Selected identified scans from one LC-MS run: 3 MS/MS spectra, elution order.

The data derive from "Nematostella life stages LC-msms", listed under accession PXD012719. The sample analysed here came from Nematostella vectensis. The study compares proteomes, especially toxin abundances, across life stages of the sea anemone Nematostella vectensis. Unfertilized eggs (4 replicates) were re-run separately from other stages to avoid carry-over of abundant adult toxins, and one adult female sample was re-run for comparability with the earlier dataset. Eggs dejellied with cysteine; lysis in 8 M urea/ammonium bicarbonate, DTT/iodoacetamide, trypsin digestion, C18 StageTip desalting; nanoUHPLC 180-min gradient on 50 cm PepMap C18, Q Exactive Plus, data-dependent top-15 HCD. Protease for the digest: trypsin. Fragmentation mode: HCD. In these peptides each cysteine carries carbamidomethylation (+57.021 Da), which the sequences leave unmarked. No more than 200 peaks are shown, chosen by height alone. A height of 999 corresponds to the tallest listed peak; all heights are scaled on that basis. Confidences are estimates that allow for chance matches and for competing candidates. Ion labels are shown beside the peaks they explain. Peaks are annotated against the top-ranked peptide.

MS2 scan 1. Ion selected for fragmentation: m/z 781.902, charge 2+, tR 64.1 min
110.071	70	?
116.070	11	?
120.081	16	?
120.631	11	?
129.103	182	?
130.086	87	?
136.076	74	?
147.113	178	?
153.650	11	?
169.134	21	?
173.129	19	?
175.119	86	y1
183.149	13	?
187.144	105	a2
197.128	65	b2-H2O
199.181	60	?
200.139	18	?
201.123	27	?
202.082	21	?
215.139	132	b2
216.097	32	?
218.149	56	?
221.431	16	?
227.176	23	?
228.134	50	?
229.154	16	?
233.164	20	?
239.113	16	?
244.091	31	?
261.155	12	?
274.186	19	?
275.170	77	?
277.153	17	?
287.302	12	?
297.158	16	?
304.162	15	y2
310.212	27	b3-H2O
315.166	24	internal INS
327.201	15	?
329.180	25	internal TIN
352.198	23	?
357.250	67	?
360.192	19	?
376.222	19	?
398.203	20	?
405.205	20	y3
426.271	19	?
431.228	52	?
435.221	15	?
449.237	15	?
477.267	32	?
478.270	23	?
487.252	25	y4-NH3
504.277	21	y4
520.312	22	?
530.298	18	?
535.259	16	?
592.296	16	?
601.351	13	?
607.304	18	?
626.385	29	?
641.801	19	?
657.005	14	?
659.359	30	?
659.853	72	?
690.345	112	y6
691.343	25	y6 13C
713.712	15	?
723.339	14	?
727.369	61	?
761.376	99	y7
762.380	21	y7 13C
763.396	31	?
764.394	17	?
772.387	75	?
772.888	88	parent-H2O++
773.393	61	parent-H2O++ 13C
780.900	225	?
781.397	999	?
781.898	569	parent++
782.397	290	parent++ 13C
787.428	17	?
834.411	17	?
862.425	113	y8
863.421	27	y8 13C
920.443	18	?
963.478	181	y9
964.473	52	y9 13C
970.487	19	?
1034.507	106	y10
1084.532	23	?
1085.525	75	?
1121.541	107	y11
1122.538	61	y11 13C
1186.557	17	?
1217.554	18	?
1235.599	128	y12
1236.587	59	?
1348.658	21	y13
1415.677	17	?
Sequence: ITINSATTAGEVTER [99%]
Elemental formula: C64H111N19O26
Monoisotopic mass: 1561.7948 Da
Intensity explained: 42%
Backbone bonds with an ion: 12 of 14
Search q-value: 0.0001
Taxon: Nematostella vectensis
Neutral mass: 1561.789 Da

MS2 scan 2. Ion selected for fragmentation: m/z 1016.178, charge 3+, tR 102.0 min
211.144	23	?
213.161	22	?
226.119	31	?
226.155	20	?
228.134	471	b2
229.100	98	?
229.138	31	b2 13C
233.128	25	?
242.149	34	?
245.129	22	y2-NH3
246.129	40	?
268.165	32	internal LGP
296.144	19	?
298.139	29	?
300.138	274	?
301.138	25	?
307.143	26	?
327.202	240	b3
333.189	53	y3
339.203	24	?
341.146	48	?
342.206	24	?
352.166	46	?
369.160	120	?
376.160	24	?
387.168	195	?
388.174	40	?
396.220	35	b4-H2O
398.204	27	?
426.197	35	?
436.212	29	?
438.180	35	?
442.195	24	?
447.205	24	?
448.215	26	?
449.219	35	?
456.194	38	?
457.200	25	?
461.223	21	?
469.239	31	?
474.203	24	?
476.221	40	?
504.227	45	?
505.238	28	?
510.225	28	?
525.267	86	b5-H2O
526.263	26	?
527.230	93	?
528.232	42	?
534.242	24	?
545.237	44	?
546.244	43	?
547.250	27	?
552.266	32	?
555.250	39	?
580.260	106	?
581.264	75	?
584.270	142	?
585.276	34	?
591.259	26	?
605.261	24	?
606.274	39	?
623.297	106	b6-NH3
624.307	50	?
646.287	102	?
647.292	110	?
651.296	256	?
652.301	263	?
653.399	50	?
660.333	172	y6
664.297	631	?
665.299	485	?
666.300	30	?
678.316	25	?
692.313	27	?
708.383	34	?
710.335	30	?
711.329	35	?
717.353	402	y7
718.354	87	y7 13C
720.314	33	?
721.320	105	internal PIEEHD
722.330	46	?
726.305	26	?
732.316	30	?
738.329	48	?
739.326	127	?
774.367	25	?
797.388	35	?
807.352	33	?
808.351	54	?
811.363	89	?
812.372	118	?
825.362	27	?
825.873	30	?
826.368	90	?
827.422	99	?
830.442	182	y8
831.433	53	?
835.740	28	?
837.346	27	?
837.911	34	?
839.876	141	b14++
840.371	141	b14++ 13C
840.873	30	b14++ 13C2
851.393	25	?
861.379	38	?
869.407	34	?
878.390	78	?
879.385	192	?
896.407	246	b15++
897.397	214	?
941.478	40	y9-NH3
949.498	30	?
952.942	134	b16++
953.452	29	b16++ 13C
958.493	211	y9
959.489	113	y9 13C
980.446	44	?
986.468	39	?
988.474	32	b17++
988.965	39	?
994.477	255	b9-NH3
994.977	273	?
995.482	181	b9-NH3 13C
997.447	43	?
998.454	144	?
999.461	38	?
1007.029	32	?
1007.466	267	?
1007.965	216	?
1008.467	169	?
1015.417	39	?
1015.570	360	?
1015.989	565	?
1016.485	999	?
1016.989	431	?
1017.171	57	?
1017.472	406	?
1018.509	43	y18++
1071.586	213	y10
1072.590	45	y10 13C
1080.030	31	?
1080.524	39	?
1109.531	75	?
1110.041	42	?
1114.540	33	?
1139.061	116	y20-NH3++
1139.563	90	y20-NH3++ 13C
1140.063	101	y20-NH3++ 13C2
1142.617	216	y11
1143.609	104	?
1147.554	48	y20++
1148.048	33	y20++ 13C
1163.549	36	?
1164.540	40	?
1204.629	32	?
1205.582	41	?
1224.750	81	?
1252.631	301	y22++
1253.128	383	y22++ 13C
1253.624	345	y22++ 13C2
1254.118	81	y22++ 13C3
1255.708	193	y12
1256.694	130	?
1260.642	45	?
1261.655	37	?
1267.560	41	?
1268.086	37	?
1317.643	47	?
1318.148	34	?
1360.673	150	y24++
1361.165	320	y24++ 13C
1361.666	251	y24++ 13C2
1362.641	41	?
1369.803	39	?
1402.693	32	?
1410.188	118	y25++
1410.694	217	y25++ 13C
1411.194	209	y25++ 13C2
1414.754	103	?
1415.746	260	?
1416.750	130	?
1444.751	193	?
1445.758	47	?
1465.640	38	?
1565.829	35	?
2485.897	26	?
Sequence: NIVSEPIEEHDDYHILALQLGPTEASR [99%]
Elemental formula: C133H208N36O46
Monoisotopic mass: 3045.5043 Da
Intensity explained: 36%
Backbone bonds with an ion: 14 of 26
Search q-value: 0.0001
Neutral mass: 3045.512 Da

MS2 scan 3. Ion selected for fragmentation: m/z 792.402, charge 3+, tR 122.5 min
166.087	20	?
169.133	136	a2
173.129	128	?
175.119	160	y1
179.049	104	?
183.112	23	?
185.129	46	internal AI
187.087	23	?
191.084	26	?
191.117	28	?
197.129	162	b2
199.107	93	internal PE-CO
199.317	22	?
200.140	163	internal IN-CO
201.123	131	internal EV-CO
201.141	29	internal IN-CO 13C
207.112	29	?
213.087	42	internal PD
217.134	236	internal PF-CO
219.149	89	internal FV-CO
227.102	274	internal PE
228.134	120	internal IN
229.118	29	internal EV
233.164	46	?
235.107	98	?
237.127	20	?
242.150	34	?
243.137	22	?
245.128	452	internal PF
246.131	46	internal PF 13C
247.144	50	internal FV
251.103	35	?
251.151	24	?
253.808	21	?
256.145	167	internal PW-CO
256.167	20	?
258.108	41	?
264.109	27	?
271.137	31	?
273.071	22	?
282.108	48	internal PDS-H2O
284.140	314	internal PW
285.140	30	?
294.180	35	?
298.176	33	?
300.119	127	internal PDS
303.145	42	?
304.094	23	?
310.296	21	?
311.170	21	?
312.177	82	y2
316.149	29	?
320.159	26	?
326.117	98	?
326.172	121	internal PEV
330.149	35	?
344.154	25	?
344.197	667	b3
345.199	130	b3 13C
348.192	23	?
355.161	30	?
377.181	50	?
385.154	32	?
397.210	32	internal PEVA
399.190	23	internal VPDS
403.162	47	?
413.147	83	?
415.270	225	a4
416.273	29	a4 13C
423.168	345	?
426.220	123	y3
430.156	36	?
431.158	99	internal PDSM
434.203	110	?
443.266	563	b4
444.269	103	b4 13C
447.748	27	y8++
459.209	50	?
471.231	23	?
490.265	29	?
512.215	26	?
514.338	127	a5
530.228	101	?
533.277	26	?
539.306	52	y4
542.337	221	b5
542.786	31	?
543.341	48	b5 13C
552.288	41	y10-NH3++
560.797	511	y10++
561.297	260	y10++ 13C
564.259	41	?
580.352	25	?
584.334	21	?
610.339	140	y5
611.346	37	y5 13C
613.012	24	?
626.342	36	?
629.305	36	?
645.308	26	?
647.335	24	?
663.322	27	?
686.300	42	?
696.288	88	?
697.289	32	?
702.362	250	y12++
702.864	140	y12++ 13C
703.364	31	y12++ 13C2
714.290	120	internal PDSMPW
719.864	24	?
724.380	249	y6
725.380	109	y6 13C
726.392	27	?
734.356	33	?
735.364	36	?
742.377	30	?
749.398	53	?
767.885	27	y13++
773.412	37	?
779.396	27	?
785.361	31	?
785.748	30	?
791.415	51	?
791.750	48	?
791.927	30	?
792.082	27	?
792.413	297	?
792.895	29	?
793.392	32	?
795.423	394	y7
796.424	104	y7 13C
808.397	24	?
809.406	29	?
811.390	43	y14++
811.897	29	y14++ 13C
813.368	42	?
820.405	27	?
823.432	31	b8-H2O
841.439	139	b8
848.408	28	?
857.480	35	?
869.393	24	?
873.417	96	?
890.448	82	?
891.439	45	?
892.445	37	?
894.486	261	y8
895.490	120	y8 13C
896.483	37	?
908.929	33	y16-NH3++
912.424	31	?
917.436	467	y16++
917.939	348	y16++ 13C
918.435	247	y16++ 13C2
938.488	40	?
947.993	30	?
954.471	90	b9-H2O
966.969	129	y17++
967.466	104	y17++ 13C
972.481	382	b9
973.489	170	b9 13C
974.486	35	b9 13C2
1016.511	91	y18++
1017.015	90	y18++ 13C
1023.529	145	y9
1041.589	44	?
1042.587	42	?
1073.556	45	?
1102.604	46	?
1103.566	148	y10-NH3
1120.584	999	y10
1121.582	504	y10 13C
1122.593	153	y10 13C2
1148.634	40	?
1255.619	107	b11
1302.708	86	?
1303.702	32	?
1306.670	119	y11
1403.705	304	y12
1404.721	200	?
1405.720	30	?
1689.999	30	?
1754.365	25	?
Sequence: VPFVVPDSMPWPEVANAINHR [98%]
Elemental formula: C109H163N29O29S
Monoisotopic mass: 2374.1892 Da
Intensity explained: 73%
Backbone bonds with an ion: 18 of 20
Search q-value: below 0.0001
Taxon: Nematostella vectensis
Neutral mass: 2374.184 Da